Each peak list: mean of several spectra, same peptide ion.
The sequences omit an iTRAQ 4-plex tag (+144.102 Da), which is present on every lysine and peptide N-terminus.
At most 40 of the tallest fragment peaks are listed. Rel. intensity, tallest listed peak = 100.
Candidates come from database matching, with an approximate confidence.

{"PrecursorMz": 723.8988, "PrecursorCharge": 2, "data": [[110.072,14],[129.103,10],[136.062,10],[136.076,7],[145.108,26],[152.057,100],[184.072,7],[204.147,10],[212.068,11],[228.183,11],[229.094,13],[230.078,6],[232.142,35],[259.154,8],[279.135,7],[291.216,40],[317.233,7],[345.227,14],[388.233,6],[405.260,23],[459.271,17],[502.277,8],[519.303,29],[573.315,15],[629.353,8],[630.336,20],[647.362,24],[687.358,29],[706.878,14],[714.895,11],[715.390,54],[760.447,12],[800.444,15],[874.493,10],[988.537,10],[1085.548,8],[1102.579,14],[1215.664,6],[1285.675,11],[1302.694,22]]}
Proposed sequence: SINNNIQNNK
Confidence in the match: 0.99
Molecular formula: C54[13C]6H103N19[15N]2O20
Calculated mass: 1445.7830 Da
Cleavages seen: 9 of 9
Identified fragments:
291.22  y1 +K
405.26  y2 +N
519.30  y3 +N
647.36  y4 +Q
760.45  y5 +I
874.49  y6 +N
988.54  y7 +N
1102.58  y8 +N
1215.66  y9 +I
232.14  b1 +S
345.23  b2 +I
459.27  b3 +N
573.32  b4 +N
687.36  b5 +N
800.44  b6 +I
388.23  y2-NH3
502.28  y3-NH3
629.35  y4-H2O
630.34  y4-NH3
1085.55  y8-NH3
204.15  a1
317.23  a2
714.90  precursor-H2O^2+
715.39  precursor-NH3^2+
229.09  int. NN
145.11  cleaved tag

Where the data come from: Taxonomy: Plasmodium falciparum. MS2 fragmentation method: HCD.